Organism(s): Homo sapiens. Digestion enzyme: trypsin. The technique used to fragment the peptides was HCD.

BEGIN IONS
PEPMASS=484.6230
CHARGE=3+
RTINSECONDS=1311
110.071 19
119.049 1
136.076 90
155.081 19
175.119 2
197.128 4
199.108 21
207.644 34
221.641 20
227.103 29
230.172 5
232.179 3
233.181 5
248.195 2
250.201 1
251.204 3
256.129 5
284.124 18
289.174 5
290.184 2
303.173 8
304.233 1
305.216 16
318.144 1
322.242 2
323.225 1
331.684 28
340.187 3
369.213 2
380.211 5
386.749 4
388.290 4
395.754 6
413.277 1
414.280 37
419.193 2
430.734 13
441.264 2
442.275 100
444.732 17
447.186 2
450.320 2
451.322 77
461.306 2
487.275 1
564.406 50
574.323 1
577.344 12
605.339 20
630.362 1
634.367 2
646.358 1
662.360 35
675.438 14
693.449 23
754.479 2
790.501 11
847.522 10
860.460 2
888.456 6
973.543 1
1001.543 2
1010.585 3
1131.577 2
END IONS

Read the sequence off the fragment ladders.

The precursor is at m/z 484.6230, its charge is 3+, and its neutral mass is 1450.847 Da.

The y-ion series, read from the C-terminus, with a start of 19.018 (water plus a proton):
y1 451.322: +432.304 = K(+304.21)
y2 564.406: +113.084 = L/I
y3 693.449: +129.043 = E
y4 790.501: +97.052 = P
y5 847.522: +57.021 = G
y6 1010.585: +163.063 = Y
From the last y ion to the intact peptide (MH+): 441.27 = H with the terminal +304.21

From the N-terminus, the b series, with one proton (1.007) as its origin:
b1 442.275: +441.268 = H with the terminal +304.21
b2 605.339: +163.064 = Y
b3 662.360: +57.021 = G
b5 888.456: +226.096 = a gap that may be E + P (this step gives no order)
b6 1001.543: +113.087 = L/I
Delta mass, final b ion to full peptide (MH+ minus water): 432.30 = K(+304.21)

It matches [TMTpro]-HYGPEIK[TMTpro], which is 1450.843 Da by calculation. The ladders do not distinguish L from I.

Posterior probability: 99%
Peak annotations: 451.322 is y1+ | 564.406 is y2+ | 693.449 is y3+ | 790.501 is y4+ | 395.754 is y4++ | 847.522 is y5+ | 1010.585 is y6+ | 442.275 is b1+ | 221.641 is b1++ | 605.339 is b2+ | 303.173 is b2++ | 662.360 is b3+ | 331.684 is b3++ | 380.211 is b4++ | 888.456 is b5+ | 444.732 is b5++ | 1001.543 is b6+ | 675.438 is y3-H2O+ | 386.749 is y4-H2O++ | 414.280 is a1+ | 577.344 is a2+ | 634.367 is a3+ | 860.460 is a5+ | 973.543 is a6+ | 155.081 is int. GP | 199.108 is int. PE-CO | 227.103 is int. PE | 284.124 is int. GPE | 318.144 is int. YGP | 340.187 is int. PEI | 447.186 is int. YGPE | 110.071 is imm. H | 136.076 is imm. Y | 305.216 is whole tag